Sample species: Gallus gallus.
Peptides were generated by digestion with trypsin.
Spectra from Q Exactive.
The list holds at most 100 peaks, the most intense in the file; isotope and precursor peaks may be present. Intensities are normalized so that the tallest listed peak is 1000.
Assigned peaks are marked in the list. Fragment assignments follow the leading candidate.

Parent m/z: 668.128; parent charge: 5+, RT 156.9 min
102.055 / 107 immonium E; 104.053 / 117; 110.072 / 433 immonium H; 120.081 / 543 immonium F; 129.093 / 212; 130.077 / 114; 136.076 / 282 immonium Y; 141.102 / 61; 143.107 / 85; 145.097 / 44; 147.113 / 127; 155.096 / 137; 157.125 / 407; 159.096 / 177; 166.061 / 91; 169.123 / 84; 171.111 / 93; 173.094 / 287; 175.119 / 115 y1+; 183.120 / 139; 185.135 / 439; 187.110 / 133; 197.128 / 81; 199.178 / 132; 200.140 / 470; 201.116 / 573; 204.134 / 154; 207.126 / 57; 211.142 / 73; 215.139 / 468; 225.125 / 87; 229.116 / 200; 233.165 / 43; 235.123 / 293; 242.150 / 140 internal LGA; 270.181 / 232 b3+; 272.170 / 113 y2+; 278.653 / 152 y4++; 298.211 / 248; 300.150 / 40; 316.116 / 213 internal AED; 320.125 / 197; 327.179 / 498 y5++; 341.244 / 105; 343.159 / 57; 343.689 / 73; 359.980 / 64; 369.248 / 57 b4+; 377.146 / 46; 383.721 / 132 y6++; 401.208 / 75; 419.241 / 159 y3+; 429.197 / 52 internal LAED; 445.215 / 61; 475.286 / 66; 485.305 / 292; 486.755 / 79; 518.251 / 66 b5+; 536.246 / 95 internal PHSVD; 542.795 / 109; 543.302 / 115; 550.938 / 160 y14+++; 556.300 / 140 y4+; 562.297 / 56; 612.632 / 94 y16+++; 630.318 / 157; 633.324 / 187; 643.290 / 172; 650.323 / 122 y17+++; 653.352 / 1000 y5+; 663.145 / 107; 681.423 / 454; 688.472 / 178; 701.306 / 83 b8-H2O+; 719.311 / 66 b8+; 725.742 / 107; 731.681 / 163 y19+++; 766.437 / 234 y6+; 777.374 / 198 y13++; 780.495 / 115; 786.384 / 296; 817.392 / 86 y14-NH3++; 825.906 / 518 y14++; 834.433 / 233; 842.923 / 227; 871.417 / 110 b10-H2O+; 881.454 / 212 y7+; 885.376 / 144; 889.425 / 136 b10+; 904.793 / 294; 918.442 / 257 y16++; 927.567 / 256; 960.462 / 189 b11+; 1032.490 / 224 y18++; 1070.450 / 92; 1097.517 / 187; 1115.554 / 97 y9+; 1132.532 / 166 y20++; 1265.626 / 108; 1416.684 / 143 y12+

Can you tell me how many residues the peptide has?
The peptide has 32 residues.

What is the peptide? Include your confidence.
VGLVC[Methylthio]GSGLGALAEDLGQPHSVDYADIPHFPR
Match probability: 99%

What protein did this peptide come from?
Uncharacterized protein (A0A8V0X675), residues 216 to 247.